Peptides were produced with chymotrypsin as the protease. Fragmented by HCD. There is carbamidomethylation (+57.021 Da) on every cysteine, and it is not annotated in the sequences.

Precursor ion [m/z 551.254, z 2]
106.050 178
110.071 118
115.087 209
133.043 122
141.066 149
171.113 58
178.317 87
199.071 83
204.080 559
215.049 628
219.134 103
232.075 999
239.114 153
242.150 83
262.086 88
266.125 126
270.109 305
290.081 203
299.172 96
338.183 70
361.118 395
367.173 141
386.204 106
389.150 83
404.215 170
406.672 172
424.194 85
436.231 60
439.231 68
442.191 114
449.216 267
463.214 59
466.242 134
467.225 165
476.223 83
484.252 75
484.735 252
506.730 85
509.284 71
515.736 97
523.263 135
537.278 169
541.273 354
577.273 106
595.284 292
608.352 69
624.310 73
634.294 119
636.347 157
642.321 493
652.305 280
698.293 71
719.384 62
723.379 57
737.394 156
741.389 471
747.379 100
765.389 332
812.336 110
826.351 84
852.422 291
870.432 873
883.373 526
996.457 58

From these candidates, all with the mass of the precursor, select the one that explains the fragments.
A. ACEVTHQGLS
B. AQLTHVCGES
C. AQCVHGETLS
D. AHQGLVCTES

A fits best. b and y ions that find a matching peak: 15 for A, 3 for B, 7 for C and 3 for D.

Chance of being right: 0.99
Fragment annotation:
- 106.050: y1 +S
- 219.134: y2 +L
- 404.215: y4 +QG
- 541.273: y5 +H
- 642.321: y6 +T
- 741.389: y7 +V
- 870.432: y8 +E
- 515.736: y9++ +C
- 232.075: b2 +AC
- 361.118: b3 +E
- 698.293: b6 +VTH
- 826.351: b7 +Q
- 883.373: b8 +G
- 442.191: b8++
- 996.457: b9 +L
- 386.204: y4-H2O
- 523.263: y5-H2O
- 624.310: y6-H2O
- 723.379: y7-H2O
- 852.422: y8-H2O
- 506.730: y9-H2O++
- 204.080: a2
- 171.113: internal GL
- 239.114: internal TH
- 262.086: internal CE-CO
- 266.125: internal HQ
- 290.081: internal CE
- 299.172: internal QGL
- 338.183: internal VTH
- 367.173: internal THQ
- 389.150: internal CEV
- 424.194: internal THQG
- 436.231: internal HQGL
- 466.242: internal VTHQ
- 467.225: internal EVTH
- 110.071: Imm-H
- 133.043: Imm-C(cam)